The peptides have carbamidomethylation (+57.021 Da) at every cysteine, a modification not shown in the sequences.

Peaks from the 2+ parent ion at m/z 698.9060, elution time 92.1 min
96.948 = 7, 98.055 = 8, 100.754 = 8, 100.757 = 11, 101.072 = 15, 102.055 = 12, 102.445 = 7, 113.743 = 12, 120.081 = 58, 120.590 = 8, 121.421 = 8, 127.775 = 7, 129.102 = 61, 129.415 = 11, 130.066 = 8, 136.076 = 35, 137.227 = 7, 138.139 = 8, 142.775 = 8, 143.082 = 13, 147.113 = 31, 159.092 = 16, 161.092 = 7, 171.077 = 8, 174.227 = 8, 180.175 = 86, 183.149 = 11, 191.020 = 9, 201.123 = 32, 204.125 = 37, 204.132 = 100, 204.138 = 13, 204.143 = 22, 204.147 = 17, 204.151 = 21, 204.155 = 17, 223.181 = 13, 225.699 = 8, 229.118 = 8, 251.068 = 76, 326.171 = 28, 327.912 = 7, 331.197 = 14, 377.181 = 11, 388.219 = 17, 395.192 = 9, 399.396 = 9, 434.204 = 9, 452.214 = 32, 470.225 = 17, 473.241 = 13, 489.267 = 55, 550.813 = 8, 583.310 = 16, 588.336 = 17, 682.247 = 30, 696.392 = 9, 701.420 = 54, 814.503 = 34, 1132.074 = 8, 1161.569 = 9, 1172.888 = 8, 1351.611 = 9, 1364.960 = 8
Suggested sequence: (pyro)-QLTSGLLLVTGPSK
Conf.: 99%
Could also be: none in contention
Explained intensity: 32%
Bonds covered: 9 of 13
Neutral mass: 1395.797 Da
Fragment ions:
| m/z | ion |
|---|---|
| 101.072 | Imm-Q |
| 129.102 | y1-18 |
| 147.113 | y1 |
| 326.171 | b3 |
| 331.197 | y3 |
| 388.219 | y4 |
| 395.192 | b4-18 |
| 452.214 | b5-18 |
| 470.225 | b5 |
| 489.267 | y5 |
| 583.310 | b6 |
| 588.336 | y6 |
| 696.392 | b7 |
| 701.420 | y7 |
| 814.503 | y8 |

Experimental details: Proteolytic enzyme: trypsin. Recorded on Q Exactive.